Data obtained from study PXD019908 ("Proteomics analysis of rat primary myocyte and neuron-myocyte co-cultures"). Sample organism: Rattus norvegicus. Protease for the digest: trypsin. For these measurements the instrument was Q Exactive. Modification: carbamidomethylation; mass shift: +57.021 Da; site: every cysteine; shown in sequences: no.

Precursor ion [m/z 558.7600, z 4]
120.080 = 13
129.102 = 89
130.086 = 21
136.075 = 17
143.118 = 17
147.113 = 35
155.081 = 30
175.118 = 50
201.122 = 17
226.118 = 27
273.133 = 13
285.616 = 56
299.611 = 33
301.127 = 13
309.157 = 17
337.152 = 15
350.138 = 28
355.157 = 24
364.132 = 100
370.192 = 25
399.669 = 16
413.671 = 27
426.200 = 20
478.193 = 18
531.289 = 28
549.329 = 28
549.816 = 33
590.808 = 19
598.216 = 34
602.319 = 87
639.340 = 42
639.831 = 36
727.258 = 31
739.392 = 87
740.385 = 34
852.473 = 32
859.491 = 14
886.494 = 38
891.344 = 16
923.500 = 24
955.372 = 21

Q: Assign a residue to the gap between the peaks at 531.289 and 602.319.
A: Measured gap 71.030 versus residue mass 71.037: a match to alanine (A).

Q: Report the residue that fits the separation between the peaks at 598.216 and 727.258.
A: The match is glutamate (E): gap 129.042, residue mass 129.043.

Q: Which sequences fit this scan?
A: HYCHEVEPGAEALHAQVER
Chance of being right: 0.99

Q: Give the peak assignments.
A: {"imm Y": 136.075, "int. PG": 155.081, "y1": 175.118, "int. PGA": 226.118, "a2": 273.133, "b4(2+)": 299.611, "b2": 301.127, "int. EPGA": 355.157, "b5(2+)": 364.132, "y6(2+)": 370.192, "b6(2+)": 413.671, "b7(2+)": 478.193, "y4": 531.289, "y11(2+)": 590.808, "b4": 598.216, "y5": 602.319, "y12(2+)": 639.340, "b5": 727.258, "y6": 739.392, "y7": 852.473, "y8": 923.500, "b7": 955.372}